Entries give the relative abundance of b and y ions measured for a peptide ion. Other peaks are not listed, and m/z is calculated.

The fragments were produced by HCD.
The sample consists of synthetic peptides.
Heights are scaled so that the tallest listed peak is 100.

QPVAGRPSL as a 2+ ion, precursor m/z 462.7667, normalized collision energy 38
132.102  6 "y1", 219.134  5 "y2", 226.119  1 "b2", 316.187  33 "y3", 325.187  1 "b3", 353.703  4 "b7²⁺", 397.219  50 "b8²⁺", 398.737  1 "y8²⁺", 472.288  4 "y4", 529.309  58 "y5"
600.346  100 "y6", 699.415  85 "y7", 796.468  7 "y8"

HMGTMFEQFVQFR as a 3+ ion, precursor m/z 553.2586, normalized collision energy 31
175.119  12 "y1", 269.107  15 "b2", 275.161  6 "y4²⁺", 322.187  23 "y2", 326.128  1 "b3", 348.695  4 "y5²⁺", 353.146  6 "b6²⁺", 417.667  10 "b7²⁺", 427.176  16 "b4", 450.246  53 "y3"
549.314  88 "y4", 558.216  80 "b5", 696.383  100 "y5", 705.285  66 "b6", 824.441  52 "y6", 834.327  32 "b7", 953.484  15 "y7", 962.386  39 "b8", 1100.552  4 "y8", 1109.454  8 "b9"

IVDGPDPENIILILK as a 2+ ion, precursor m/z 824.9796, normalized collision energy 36
147.113  46 "y1", 213.160  58 "b2", 260.197  78 "y2", 328.187  22 "b3", 373.281  34 "y3", 385.208  6 "b4", 486.365  61 "y4", 526.839  50 "y9²⁺", 584.353  4 "y10²⁺", 597.288  6 "b6"
599.449  41 "y5", 632.879  6 "y11²⁺", 661.390  3 "y12²⁺", 712.533  13 "y6", 823.383  2 "b8", 826.576  26 "y7", 937.426  9 "b9", 955.619  15 "y8", 1050.510  11 "b10", 1052.671  100 "y9"
1163.594  3 "b11", 1167.698  15 "y10", 1264.751  11 "y11", 1276.678  1 "b12", 1321.773  12 "y12", 1436.800  13 "y13"

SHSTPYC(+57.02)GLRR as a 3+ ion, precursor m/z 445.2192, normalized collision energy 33
175.119  13 "y1", 225.098  54 "b2", 251.166  1 "y4²⁺", 255.619  1 "b5²⁺", 312.130  4 "b3", 331.182  1 "y5²⁺", 331.220  1 "y2", 337.151  1 "b6²⁺", 412.713  2 "y6²⁺", 413.178  2 "b4"
444.304  1 "y3", 461.240  39 "y7²⁺", 501.326  2 "y4", 511.764  20 "y8²⁺", 555.280  100 "y9²⁺", 623.809  2 "y10²⁺", 661.356  2 "y5", 673.294  1 "b6", 824.420  1 "y6", 921.472  2 "y7"

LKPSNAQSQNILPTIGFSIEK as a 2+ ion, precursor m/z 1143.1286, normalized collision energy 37
147.113  20 "y1", 276.155  28 "y2", 389.239  14 "y3", 476.271  39 "y4", 623.340  13 "y5", 680.361  64 "y6", 793.445  16 "y7", 894.493  7 "y8", 954.500  7 "b9", 991.546  100 "y9"
1068.543  11 "b10", 1104.630  25 "y10", 1181.627  10 "b11", 1217.714  7 "y11", 1294.711  14 "b12", 1331.757  6 "y12", 1459.816  5 "y13"